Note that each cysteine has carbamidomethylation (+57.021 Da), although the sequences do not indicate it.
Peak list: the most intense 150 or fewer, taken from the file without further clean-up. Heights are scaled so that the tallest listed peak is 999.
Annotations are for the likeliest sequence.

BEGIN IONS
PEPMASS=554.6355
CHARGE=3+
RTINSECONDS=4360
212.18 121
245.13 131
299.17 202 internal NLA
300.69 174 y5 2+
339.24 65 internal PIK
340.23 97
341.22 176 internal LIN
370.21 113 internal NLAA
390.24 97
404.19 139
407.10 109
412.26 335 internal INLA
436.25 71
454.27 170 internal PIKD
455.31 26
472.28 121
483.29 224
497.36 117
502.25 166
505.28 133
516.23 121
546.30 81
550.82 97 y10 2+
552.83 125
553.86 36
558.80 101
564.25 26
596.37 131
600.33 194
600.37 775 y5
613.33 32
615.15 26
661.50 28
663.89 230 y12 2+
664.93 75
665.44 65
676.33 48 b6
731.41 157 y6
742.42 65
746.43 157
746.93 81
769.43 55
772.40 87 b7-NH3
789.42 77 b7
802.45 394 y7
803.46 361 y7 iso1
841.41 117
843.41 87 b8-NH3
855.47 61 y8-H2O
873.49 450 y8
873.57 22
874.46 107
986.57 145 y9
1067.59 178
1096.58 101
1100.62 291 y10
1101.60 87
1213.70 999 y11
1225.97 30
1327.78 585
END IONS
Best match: GDYLINLAAMPIKDK
How sure: high, 99%
Modified residues: none
Molecular formula: C75H124N18O22S
Error: -0.7 ppm
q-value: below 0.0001
From protein: Pyruvate kinase (SAMN05444388_101800, A0A1M5HC92)
Residues: 451-465
Measured neutral mass: 1660.885 Da
Order taken from the database: G1-Y3, P11-K15

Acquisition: The sample material stems from Flavobacterium johnsoniae. The peptides result from digestion with trypsin. Data were collected on timsTOF Pro.